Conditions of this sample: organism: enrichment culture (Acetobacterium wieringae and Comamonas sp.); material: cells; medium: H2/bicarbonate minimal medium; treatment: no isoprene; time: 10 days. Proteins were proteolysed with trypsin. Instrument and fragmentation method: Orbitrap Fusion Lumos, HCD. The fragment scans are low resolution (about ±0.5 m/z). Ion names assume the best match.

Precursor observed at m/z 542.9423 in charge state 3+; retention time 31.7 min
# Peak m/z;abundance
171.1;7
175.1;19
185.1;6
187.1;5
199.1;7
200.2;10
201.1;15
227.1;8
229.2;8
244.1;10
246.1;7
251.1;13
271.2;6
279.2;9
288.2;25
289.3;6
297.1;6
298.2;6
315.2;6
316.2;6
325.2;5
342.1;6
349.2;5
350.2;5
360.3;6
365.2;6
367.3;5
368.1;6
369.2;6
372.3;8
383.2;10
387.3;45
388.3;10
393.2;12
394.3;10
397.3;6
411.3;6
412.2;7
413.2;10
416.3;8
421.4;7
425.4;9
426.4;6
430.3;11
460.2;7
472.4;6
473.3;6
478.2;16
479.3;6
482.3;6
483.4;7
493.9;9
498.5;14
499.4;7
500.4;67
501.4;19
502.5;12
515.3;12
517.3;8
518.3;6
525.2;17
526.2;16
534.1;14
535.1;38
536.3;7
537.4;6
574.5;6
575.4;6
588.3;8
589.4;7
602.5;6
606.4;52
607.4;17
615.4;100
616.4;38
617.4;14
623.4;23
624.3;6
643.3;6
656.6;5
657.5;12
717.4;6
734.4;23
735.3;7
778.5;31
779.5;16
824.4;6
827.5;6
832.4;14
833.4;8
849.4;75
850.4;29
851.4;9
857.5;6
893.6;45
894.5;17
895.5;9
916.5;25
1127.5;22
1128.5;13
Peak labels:
m/z 175.1: y1
m/z 288.2: y2
m/z 387.3: y3
m/z 500.4: y4
m/z 615.4: y5
m/z 778.5: y6
m/z 893.6: y7
m/z 575.4: y10 2+
m/z 349.2: b3
m/z 478.2: b4
m/z 606.4: b6
m/z 734.4: b7
m/z 849.4: b8
m/z 425.4: b8 2+
m/z 1127.5: b10
m/z 271.2: y2-NH3
m/z 483.4: y4-NH3
m/z 460.2: b4-H2O
m/z 517.3: b5-H2O
m/z 588.3: b6-H2O
m/z 832.4: b8-NH3
m/z 388.3: y3 iso1
m/z 479.3: b4 iso1
m/z 501.4: y4 iso1
m/z 607.4: b6 iso1
m/z 616.4: y5 iso1
m/z 735.3: b7 iso1
m/z 779.5: y6 iso1
m/z 833.4: b8-NH3 iso1
m/z 850.4: b8 iso1
m/z 894.5: y7 iso1
m/z 1128.5: b10 iso1
ID: KGYEGAQDYDLVLR (confidence 99%)
Theoretical neutral mass: 1625.8049 Da
Bonds covered: 10 of 13
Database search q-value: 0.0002
Measured neutral mass: 1625.805 Da